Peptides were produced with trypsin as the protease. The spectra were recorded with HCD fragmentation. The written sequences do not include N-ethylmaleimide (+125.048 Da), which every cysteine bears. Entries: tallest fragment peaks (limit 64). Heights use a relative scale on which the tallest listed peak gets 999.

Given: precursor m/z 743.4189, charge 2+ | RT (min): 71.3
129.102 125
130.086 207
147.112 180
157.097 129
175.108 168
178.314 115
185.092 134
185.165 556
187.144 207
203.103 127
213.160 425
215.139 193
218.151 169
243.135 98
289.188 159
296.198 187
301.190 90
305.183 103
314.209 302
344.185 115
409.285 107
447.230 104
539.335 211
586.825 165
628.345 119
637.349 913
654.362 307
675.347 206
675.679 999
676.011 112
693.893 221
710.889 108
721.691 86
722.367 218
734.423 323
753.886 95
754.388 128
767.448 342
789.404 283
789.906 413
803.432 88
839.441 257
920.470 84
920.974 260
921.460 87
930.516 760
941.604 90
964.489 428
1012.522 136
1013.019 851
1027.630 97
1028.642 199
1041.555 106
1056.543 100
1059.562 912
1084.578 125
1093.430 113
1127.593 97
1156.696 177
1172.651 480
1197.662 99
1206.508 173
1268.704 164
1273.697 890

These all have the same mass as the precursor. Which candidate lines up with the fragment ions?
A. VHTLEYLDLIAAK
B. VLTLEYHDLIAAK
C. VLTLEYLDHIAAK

Best fit: C

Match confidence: very high
Matched peaks:
- 637.349: y11 2+
- 1059.562: y9
- 1273.697: y11
- 930.516: y8
- 185.165: a2
- 1172.651: y10
- 213.160: b2
- 767.448: y7
- 734.423: parent-H2O 2+
- 654.362: y6
- 314.209: b3
- 693.893: y12 2+
- 539.335: y5
- 130.086: y1-NH3
- 187.144: int(LT-CO)
- 215.139: int(LT)
- 296.198: b3-H2O
- 147.112: y1
- 218.151: y2
- 586.825: y10 2+
- 1268.704: b11
- 289.188: y3
- 1084.578: b9
- 129.102: y1-H2O
- 628.345: y11-H2O 2+
- 344.185: int(TLE)
- 409.285: b4-H2O
- 1041.555: y9-H2O
- 1197.662: b10
- 243.135: int(LE)